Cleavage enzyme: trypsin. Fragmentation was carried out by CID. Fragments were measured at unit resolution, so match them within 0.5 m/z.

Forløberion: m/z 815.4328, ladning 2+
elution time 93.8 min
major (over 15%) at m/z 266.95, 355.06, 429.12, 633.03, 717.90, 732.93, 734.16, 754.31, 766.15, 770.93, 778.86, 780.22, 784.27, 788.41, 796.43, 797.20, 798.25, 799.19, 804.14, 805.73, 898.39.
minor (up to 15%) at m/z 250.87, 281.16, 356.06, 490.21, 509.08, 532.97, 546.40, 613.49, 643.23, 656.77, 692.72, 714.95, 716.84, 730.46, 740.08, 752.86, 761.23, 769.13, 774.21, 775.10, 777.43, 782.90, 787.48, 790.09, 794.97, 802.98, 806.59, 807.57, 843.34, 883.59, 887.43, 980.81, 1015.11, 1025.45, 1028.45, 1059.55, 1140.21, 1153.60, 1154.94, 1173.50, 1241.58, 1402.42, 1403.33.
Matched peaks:
  898.39 b9
  1059.55 y9
  1241.58 b12
  490.21 y4
Assignment: GAVDDLDLVIETLEK (probable)
Modified residues: none; Elemental formula: C71H120N16O27; Theoretical neutral mass: 1628.8509 Da; Error: +0.1 ppm; Intensity explained: 5%; Backbone bonds with an ion: 4 of 14; Measured neutral mass: 1628.851 Da